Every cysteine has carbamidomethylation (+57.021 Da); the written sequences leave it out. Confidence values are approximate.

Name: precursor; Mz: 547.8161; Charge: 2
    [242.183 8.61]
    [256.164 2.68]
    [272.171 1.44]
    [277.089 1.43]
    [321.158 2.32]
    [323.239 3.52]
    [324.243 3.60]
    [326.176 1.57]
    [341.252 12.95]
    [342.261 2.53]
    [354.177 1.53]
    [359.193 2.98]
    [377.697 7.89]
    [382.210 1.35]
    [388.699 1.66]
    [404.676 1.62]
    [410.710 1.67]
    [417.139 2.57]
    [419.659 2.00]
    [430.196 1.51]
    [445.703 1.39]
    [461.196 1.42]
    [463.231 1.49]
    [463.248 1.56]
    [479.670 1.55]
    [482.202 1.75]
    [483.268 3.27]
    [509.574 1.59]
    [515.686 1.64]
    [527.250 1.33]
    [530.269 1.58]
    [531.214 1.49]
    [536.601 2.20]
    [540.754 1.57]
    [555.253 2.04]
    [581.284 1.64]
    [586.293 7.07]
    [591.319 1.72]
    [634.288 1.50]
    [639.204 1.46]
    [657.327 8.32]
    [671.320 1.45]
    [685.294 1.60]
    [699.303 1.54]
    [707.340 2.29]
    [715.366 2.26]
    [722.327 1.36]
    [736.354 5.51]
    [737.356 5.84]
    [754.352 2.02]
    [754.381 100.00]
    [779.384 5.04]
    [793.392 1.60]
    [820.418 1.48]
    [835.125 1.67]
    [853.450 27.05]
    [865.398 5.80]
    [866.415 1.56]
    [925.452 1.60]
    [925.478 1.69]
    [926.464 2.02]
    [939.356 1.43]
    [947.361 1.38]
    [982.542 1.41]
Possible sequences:
#1 LKVPAGQPER - 90%
PTMs: none
Molecular formula: C48H83N15O14
Calculated mass: 1093.6244 Da
Share of listed intensity explained: 63%
Bond coverage: 4 of 9
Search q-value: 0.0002
Source protein: Ubiquitin-like modifier-activating enzyme 7 (UBA7, P41226)
Location: 917-926
Species: Homo sapiens
Residues the ladder does not order: L1-K2, G6-R10
Fragment matches: y5 at 586.293, y6 +A at 657.327, y7 +P at 754.381, y7(2+) at 377.697, y8 +V at 853.450, b2 +LK at 242.183, b3 +V at 341.252, y7-NH3 at 737.356, b3-H2O at 323.239, internal PAGQ at 354.177

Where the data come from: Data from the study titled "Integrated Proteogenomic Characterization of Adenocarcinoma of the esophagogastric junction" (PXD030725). Sample from Homo sapiens. Recorded for this sample: material: esophagogastric junction tissue. Cleavage enzyme: trypsin. Instrument | autoflex.